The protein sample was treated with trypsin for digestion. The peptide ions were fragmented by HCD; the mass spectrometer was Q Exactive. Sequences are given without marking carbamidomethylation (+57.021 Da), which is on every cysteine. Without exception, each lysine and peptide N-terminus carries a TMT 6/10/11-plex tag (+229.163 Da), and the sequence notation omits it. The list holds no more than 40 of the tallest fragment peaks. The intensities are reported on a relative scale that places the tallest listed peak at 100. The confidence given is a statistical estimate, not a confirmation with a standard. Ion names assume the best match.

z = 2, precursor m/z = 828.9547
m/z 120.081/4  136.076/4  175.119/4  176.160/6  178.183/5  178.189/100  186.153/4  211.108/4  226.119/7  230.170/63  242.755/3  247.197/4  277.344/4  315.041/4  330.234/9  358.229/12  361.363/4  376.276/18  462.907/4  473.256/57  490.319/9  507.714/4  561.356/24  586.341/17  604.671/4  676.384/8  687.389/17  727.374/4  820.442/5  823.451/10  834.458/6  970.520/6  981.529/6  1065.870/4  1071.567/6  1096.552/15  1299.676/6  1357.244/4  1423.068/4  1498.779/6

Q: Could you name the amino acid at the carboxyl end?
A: K, lysine.

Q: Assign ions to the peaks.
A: 230.17 [cleaved tag] | 473.26 [b2+] | 561.36 [y3+] | 376.28 [y1+] | 687.39 [b4+] | 586.34 [b3+] | 1096.55 [b7+] | 358.23 [b1+] | 823.45 [y5+] | 490.32 [y2+] | 330.23 [a1+] | 676.38 [y4+] | 1071.57 [y7+] | 970.52 [y6+] | 981.53 [b6+] | 834.46 [b5+] | 1299.68 [y9+] | 820.44 [precursor-NH3++] | 120.08 [immonium F]

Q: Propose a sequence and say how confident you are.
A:
1. QDITFFDANK	0.99